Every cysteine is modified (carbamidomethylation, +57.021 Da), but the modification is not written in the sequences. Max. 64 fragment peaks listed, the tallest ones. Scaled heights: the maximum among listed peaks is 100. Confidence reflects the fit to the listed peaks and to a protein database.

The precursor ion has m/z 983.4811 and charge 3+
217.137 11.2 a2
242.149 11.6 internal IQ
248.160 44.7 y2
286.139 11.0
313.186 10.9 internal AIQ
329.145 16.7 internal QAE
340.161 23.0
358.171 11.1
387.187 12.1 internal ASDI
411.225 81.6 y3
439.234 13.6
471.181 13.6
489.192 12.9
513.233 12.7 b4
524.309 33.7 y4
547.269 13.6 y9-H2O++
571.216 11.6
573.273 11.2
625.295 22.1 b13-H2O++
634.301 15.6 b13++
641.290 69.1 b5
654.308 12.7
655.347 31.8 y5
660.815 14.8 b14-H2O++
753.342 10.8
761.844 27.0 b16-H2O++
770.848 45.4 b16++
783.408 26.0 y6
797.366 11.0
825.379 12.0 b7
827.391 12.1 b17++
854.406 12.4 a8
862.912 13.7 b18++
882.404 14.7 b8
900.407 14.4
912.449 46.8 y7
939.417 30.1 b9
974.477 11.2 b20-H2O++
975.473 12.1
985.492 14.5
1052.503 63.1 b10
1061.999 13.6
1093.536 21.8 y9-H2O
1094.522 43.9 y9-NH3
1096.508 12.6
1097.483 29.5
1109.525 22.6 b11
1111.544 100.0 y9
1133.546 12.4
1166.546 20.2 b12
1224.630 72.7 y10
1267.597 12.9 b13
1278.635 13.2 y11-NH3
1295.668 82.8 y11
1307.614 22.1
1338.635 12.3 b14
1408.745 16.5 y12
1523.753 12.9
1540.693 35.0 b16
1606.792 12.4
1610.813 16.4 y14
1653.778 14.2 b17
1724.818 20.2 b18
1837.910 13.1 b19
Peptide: IMMHQPSGGIGGTASDIAIQAEQMLYTK
ID confidence: very high
Close rivals: none close
Formula: C126H206N34O41S3; Monoisotopic mass: 2947.4242 Da; Explained intensity: 81%

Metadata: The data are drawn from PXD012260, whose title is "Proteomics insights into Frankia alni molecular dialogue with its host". Source organism: Frankia alni ACN14a. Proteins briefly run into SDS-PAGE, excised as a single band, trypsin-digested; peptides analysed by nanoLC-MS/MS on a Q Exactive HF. The sample: strain: ACN14a. Enzyme used for proteolysis: trypsin.